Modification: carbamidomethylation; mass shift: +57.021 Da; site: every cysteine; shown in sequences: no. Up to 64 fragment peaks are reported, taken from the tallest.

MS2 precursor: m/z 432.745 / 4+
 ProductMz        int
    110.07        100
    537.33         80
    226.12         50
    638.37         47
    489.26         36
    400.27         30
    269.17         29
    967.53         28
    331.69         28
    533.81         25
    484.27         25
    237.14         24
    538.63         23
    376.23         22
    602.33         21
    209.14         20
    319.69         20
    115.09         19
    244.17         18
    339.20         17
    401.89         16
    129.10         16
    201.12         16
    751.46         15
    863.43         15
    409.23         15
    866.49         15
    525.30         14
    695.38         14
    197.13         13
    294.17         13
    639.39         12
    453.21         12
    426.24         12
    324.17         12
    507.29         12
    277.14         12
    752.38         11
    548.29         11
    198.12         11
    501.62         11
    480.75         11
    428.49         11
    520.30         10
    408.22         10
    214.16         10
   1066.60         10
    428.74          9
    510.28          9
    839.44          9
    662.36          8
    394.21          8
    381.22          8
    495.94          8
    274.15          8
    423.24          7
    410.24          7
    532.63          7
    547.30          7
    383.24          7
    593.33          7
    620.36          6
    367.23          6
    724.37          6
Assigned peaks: y2 (244.17), y3 (400.27), y4 (537.33), y4^2 (269.17), y5 (638.37), y5^2 (319.69), y6 (751.46), y6^2 (376.23), y7 (866.49), y8 (967.53), y8^2 (484.27), y9 (1066.60), y9^2 (533.81), y10^2 (602.33), y10^3 (401.89), y12^2 (695.38), y13^3 (501.62), b2 (226.12), b3 (339.20), b4 (426.24), b5 (525.30), b6 (662.36), b6^2 (331.69), b7^2 (381.22), b9^2 (489.26), y1-H2O (129.10), y3-NH3 (383.24), y4-NH3 (520.30), y5-H2O (620.36), y6-H2O^2 (367.23), y10-H2O^2 (593.33), b4-H2O (408.22), b5-H2O (507.29), b9-NH3^2 (480.75), a2 (198.12), parent-NH3^4 (428.49), int(LS) (201.12), int(VH-CO) (209.14), int(VH) (237.14), int(HR) (294.17), int(SVH) (324.17), int(SVHV) (423.24), int(HVTD) (453.21), immonium H (110.07), parent-NH3^4 iso1 (428.74)
Peptide candidates:
1) PQLSVHVTDLTHRPK (prob. 0.99)
Modifications: none
Chemical formula: C76H126N24O22
Calculated monoisotopic mass: 1726.9479 Da
Share of listed intensity explained: 81%
Source protein: Myeloid cell surface antigen CD33 (CD33, P20138)
Position in protein: 132-146
Species: Homo sapiens
Measured neutral mass: 1726.951 Da
Order not shown by the fragments: P1-Q2, P14-K15

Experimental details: Source organism: Homo sapiens. Fragmentation: HCD.